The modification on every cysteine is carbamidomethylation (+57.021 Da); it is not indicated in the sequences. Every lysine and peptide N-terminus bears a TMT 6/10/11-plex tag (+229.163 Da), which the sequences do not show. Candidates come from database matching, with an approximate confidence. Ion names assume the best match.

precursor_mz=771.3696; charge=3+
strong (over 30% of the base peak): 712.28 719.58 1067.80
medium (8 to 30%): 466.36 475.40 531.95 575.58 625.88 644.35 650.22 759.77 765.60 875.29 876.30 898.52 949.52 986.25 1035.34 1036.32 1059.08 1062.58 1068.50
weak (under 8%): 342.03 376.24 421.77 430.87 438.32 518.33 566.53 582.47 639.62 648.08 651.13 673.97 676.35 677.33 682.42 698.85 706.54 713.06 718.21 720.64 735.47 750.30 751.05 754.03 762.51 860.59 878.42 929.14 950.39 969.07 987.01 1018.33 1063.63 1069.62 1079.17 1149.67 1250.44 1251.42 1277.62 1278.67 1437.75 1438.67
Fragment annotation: y2 342.03, y5 650.22, y7 875.29, y8 1035.34, y8++ 518.33, y10 1250.44, y10++ 625.88, y11++ 682.42, b4 676.35, b6 878.42, b7 949.52, b7++ 475.40, b8 1062.58, b8++ 531.95, b9 1149.67, b9++ 575.58, b10 1277.62, b11 1437.75, b11++ 719.58, b15++ 929.14, b16++ 986.25, b17++ 1067.80, y8-NH3 1018.33, y13-NH3++ or y13-H2O++ 759.77, parent-H2O+++ 765.60, y5 isotope 651.13, y7 isotope 876.30, y8 isotope 1036.32, b8 isotope 1063.63, y10 isotope 1251.42, b11 isotope 1438.67
Rank 1: LYGITTALSQCPQGHNYC 99%
Modified residues: only the fixed ones
Elemental formula: C97[13C]4H155N26[15N]O31S2
Mass error: -2.5 ppm
Share of listed intensity explained: 64%
Bonds covered: 11 of 17
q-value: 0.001
Neutral mass: 2311.087 Da
Specificity: one end was not made by the enzyme

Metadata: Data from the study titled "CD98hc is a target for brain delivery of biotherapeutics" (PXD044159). Biological source: Homo sapiens. Brain capillaries lysed in DDM buffer, sonicated, reduced/alkylated, TCA-precipitated, LysC/trypsin digested, TMT 10-plex labelled, pooled, high-pH reversed-phase fractionated into 8 fractions; LC-MS2/MS3 on Orbitrap Fusion. Digestion: trypsin. Fragmentation was carried out by CID, with Orbitrap Fusion as the instrument. Expect fragment mass errors of up to 0.5 m/z.